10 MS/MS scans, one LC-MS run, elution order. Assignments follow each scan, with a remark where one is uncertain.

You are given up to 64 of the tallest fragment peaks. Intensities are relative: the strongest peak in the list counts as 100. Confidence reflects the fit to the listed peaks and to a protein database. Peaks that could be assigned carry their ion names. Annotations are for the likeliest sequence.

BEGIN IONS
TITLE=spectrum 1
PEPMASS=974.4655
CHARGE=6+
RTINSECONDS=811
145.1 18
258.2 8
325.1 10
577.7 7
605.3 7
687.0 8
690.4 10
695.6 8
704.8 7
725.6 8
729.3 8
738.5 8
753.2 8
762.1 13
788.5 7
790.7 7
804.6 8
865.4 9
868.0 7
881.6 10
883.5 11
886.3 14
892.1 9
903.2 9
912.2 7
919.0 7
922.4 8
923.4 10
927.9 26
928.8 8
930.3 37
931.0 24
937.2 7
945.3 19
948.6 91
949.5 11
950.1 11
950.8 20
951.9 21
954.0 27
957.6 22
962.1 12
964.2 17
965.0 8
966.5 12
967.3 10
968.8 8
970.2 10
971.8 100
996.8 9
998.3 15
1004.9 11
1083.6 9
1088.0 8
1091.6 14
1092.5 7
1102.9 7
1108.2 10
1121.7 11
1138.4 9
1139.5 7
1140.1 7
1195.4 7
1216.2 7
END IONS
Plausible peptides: no peptide assigned

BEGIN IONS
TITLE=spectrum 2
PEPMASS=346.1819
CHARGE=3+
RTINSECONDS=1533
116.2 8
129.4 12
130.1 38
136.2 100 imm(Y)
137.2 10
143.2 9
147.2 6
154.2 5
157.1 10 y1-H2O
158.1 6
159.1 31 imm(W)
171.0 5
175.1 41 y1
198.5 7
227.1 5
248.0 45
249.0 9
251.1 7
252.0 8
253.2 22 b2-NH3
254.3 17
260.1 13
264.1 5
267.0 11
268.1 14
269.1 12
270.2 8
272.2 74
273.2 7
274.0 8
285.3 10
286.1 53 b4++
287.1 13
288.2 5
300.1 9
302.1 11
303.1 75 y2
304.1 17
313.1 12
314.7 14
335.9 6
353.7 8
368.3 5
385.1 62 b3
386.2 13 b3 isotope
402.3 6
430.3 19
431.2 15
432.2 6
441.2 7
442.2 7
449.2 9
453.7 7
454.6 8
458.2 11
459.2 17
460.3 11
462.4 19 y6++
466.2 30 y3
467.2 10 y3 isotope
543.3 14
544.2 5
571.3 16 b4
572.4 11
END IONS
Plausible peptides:
1) IRDWYQR (prob. 95%)
Mods: none
Residues the ladder does not order: R2-D3

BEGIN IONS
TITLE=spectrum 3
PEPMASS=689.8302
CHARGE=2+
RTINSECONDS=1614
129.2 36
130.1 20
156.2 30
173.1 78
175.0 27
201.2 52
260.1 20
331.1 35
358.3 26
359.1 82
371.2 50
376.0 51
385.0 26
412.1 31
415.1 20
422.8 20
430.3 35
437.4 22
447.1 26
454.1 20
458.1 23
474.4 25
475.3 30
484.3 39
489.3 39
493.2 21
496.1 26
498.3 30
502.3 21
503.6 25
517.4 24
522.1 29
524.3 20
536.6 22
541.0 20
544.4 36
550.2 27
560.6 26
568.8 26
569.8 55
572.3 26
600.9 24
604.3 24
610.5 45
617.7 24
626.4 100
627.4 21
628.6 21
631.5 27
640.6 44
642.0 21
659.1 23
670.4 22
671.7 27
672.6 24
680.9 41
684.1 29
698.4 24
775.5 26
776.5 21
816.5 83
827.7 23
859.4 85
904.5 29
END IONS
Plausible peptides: unidentified

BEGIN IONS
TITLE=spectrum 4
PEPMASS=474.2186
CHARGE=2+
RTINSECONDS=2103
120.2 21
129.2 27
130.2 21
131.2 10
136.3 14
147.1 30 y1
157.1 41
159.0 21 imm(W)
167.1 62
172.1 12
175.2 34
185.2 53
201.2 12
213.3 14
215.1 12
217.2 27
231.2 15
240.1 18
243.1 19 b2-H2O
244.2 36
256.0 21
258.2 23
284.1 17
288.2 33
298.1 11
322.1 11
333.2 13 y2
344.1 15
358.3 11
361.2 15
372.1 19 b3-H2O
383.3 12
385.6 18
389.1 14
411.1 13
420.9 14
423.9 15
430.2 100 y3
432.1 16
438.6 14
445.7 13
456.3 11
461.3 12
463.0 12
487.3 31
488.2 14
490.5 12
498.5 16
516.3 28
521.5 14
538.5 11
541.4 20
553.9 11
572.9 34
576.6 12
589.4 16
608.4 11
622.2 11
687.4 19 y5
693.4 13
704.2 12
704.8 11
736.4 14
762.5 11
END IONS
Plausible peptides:
1) EMEQPWK (prob. 50%)

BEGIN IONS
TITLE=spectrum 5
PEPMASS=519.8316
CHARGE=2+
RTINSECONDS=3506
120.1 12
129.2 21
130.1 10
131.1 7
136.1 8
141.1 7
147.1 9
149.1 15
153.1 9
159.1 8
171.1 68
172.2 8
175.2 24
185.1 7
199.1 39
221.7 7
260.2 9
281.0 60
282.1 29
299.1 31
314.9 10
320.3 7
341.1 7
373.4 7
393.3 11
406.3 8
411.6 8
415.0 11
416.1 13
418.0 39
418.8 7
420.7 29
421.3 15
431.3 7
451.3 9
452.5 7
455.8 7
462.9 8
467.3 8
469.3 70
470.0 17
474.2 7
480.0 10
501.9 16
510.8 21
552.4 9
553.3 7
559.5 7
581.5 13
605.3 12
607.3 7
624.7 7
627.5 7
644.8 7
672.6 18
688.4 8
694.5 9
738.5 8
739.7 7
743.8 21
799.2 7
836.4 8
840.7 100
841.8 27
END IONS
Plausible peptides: unidentified

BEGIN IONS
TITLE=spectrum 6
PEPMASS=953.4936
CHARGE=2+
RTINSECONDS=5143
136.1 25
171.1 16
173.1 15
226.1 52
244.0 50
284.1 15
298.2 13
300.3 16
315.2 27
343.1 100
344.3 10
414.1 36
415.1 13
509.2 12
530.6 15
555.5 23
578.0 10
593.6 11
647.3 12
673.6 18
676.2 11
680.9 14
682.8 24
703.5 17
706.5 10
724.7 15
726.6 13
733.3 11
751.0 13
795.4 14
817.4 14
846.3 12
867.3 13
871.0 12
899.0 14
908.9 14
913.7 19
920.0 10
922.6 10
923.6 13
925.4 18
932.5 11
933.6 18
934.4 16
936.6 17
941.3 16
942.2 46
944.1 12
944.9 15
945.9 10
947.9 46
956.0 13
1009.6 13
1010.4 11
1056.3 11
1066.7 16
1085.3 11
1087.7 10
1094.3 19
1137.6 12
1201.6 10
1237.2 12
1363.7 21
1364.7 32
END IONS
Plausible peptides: unidentified

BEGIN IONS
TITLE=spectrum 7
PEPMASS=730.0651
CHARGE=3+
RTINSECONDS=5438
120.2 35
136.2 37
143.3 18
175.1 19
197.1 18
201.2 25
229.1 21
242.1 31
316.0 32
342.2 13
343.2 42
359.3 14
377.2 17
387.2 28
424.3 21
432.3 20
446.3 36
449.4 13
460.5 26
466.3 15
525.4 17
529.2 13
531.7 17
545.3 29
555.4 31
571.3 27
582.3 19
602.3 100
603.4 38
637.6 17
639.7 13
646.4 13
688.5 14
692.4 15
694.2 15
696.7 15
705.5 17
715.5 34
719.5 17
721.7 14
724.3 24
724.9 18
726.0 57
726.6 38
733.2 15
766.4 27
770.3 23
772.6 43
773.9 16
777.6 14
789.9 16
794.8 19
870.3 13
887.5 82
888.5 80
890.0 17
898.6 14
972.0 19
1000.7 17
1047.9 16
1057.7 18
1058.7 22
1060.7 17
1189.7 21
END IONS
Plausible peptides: unidentified

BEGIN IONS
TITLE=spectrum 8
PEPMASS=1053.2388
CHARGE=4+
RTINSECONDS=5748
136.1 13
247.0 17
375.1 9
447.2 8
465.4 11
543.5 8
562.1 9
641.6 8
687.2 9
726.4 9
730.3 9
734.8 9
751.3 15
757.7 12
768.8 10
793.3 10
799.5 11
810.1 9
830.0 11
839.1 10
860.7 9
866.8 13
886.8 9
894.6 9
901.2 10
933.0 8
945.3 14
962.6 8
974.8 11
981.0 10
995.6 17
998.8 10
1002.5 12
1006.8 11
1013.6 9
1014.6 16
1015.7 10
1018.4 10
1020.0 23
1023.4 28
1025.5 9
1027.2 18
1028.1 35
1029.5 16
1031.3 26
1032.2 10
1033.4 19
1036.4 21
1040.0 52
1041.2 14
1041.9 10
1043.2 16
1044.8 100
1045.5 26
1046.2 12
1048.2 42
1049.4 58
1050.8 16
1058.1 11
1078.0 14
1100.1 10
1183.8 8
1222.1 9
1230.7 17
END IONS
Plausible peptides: unknown

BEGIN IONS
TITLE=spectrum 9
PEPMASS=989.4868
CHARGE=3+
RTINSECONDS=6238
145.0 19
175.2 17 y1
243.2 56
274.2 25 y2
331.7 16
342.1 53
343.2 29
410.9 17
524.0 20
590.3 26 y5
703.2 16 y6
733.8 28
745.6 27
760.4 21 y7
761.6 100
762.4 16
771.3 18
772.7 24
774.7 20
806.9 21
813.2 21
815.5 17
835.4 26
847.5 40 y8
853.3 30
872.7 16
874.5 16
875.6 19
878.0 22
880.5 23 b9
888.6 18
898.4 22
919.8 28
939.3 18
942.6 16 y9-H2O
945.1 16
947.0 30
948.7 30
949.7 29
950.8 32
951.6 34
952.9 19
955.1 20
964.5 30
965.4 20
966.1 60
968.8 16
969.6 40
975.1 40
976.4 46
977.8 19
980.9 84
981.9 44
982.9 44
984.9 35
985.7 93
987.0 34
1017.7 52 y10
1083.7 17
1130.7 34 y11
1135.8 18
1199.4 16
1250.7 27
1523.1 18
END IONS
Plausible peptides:
1) GMTPAEVGHMLYYESGLLGLSGLSNDVR (prob. 90%)
Mods: none
Taxon: Methylorubrum extorquens
Residues the ladder does not order: G1-H9, M10-L17, G19-L20, S24-D26

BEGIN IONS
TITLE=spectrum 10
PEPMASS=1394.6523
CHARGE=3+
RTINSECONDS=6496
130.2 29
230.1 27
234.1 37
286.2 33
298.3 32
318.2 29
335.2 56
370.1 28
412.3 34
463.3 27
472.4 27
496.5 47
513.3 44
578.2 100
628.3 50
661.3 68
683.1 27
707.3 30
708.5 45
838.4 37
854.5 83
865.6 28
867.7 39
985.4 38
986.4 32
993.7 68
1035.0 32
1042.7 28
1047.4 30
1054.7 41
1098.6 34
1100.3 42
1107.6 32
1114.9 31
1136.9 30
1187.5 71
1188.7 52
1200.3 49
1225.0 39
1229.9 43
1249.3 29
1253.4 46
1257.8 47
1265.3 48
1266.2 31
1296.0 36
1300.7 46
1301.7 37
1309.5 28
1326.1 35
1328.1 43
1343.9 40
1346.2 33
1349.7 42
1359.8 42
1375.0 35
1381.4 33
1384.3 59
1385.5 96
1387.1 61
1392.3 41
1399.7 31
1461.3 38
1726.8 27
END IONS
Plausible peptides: unidentified

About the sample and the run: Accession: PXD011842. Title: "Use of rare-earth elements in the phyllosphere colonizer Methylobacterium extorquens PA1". Sample from Methylorubrum extorquens PA1. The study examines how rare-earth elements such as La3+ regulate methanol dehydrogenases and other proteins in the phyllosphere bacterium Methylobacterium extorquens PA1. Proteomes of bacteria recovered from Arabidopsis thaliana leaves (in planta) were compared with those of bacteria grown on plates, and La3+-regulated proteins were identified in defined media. Digested with trypsin. Instrument = Orbitrap Fusion; fragmentation = HCD. Fragment masses are of low resolution, good to about 0.5 m/z.